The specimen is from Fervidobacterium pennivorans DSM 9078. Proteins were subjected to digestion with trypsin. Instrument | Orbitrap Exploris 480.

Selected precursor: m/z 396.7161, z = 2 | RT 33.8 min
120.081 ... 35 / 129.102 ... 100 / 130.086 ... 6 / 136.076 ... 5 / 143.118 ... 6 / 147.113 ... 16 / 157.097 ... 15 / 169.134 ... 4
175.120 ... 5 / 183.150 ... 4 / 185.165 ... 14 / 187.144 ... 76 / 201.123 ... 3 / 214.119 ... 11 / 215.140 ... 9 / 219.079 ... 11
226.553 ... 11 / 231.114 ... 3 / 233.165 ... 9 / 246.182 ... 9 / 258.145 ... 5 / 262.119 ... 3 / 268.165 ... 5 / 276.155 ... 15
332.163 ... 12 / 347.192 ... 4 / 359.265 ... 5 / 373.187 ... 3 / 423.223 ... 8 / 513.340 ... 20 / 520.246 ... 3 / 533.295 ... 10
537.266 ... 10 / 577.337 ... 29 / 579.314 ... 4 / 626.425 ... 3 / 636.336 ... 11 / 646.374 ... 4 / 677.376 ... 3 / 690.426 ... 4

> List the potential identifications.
{"GVVNFKE": "probable, 95%"}

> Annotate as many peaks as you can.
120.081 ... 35 F immonium / 129.102 ... 100 a2 / 130.086 ... 6 unknown / 136.076 ... 5 unknown / 143.118 ... 6 unknown / 147.113 ... 16 unknown / 157.097 ... 15 b2 / 169.134 ... 4 unknown
175.120 ... 5 unknown / 183.150 ... 4 unknown / 185.165 ... 14 unknown / 187.144 ... 76 unknown / 201.123 ... 3 unknown / 214.119 ... 11 unknown / 215.140 ... 9 unknown / 219.079 ... 11 unknown
226.553 ... 11 unknown / 231.114 ... 3 unknown / 233.165 ... 9 unknown / 246.182 ... 9 unknown / 258.145 ... 5 y2-H2O / 262.119 ... 3 unknown / 268.165 ... 5 unknown / 276.155 ... 15 y2
332.163 ... 12 unknown / 347.192 ... 4 unknown / 359.265 ... 5 unknown / 373.187 ... 3 unknown / 423.223 ... 8 y3 / 513.340 ... 20 unknown / 520.246 ... 3 unknown / 533.295 ... 10 unknown
537.266 ... 10 y4 / 577.337 ... 29 unknown / 579.314 ... 4 unknown / 626.425 ... 3 unknown / 636.336 ... 11 y5 / 646.374 ... 4 unknown / 677.376 ... 3 unknown / 690.426 ... 4 unknown

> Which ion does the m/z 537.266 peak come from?
m/z 537.266 is identified as y4, representing the last 4 residues (NFKE), charge 1+.

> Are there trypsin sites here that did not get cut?
The missed-cleavage count is 1, with no cut after K6.

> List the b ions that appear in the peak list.
b2.

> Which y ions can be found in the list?
y2, y3, y4 and y5.